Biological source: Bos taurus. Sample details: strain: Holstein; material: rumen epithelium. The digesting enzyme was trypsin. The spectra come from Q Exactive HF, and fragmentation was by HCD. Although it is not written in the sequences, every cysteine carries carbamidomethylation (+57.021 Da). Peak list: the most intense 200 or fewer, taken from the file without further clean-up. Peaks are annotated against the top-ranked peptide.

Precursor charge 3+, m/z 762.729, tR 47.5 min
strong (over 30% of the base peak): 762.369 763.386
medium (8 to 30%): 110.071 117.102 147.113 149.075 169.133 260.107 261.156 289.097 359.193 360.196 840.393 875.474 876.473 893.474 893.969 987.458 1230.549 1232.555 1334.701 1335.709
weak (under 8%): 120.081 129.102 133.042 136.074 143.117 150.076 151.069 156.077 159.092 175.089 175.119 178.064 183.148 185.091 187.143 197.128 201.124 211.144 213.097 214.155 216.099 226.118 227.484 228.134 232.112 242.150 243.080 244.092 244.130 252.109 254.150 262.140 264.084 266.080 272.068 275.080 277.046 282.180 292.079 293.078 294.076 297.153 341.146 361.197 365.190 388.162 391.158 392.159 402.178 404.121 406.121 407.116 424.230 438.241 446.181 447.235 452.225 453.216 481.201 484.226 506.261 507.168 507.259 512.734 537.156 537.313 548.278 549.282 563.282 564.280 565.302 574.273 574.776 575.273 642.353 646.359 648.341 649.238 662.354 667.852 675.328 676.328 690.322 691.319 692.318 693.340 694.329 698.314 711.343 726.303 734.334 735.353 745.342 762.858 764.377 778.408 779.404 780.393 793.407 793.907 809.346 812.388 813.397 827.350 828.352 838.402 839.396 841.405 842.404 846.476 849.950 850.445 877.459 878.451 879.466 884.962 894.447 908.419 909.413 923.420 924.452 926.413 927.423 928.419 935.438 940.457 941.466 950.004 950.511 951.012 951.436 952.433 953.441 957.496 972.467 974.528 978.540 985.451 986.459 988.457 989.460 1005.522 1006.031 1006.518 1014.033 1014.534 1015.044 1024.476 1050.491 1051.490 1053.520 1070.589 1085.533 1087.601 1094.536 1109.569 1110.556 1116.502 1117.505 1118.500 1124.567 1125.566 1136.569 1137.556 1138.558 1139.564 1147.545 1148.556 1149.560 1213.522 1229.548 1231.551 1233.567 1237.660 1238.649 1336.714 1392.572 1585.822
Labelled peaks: 147.11 = y1 | 261.16 = y2 | 447.24 = y3 | 548.28 = y4 | 711.34 = y5 | 812.39 = y6 | 940.46 = y7 | 1053.52 = y8 | 1124.57 = y9 | 1237.66 = y10 | 1334.70 = y11 | 667.85 = y11++ | 1585.82 = y14 | 793.41 = y14++ | 849.95 = y15++ | 893.47 = y16++ | 950.00 = y17++ | 1014.03 = y18++ | 260.11 = b2 | 388.16 = b3 | 129.10 = y1-H2O | 244.13 = y2-NH3 | 693.34 = y5-H2O | 694.33 = y5-NH3 | 923.42 = y7-NH3 | 884.96 = y16-NH3++ | 1005.52 = y18-NH3++ | 1085.53 = y19-NH3++ | 484.23 = b4-NH3 | 935.44 = b9-NH3 | 779.40 = b15-H2O++ | 232.11 = a2 | 228.13 = int. LGG | 252.11 = int. GGH | 282.18 = int. PLA | 365.19 = int. LGGH | 402.18 = int. CQL | 506.26 = int. IQTY | 110.07 = imm(H) | 133.04 = imm(C(cam)) | 136.07 = imm(Y) | 159.09 = imm(W) | 549.28 = y4 isotope | 793.91 = y14++ isotope | 813.40 = y6 isotope | 850.45 = y15++ isotope | 893.97 = y16++ isotope | 941.47 = y7 isotope | 950.51 = y17++ isotope | 951.01 = y17++ 2nd isotope | 1006.03 = y18-NH3++ isotope | 1014.53 = y18++ isotope | 1015.04 = y18++ 2nd isotope | 1125.57 = y9 isotope | 1335.71 = y11 isotope | 1336.71 = y11 2nd isotope
Candidate: VCQLSLGGHPLAIQTYTWNK
Assignment confidence: near certain
Alternatives: none close
Monoisotopic mass: 2285.1627 Da; Backbone bonds with an ion: 16 of 19; Protein: Uridylate-specific endoribonuclease (ENDOU, A6QLQ8); Position in protein: 374-393; Taxon: Bos taurus; Measured neutral mass: 2285.165 Da